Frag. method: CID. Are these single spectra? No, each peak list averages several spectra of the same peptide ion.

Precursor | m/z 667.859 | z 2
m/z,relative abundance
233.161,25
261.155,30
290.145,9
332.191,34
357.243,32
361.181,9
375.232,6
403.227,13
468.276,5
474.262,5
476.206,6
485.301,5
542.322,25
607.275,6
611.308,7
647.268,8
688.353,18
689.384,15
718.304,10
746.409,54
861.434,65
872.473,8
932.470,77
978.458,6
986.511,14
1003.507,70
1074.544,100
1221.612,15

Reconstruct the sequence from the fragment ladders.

The precursor ion (m/z 667.859, charge 2+) has a neutral mass of 1333.703 Da.

Here is the y series, read from the C-terminus and starting from water plus a proton (19.018):
y 357.243: +338.225 = a stretch of undetermined residues
y 485.301: +128.058 = Q
y 542.322: +57.021 = G
y 689.384: +147.062 = F
y 746.409: +57.025 = G
y 861.434: +115.025 = D
y 932.470: +71.036 = A
y 1003.507: +71.037 = A
y 1074.544: +71.037 = A
y 1221.612: +147.068 = F
Gap between the last y ion and the whole peptide (MH+): 113.10 = L/I

b ladder, starting at 1.007 for a proton, read from the N-terminus:
b2 261.155: +260.148 = a gap (could be F + L/I, in either order)
b3 332.191: +71.036 = A
b4 403.227: +71.036 = A
b5 474.262: +71.035 = A
b 978.458: +504.196 = a stretch of undetermined residues
Remainder from the last b ion to MH+ minus water: 338.24 = a stretch of undetermined residues

What the steps support is LFAAADGFGQ[338.225]; they leave the rest open. Mass does not tell L from I, so L stands for either.

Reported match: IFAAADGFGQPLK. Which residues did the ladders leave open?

PLK weighs 338.232, for the gap of 338.225.
The whole peptide comes to 1333.703 Da, against 1333.703 measured.

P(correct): 0.99
Annotation:
a2: 233.161
b2: 261.155
int FAA: 290.145
b3: 332.191
y3: 357.243
int FAAA: 361.181
a4: 375.232
b4: 403.227
y4-17: 468.276
b5: 474.262
y4: 485.301
y5: 542.322
y12(2+): 611.308
y6: 689.384
y7: 746.409
y8: 861.434
y9: 932.470
b10: 978.458
y10: 1003.507
y11: 1074.544
y12: 1221.612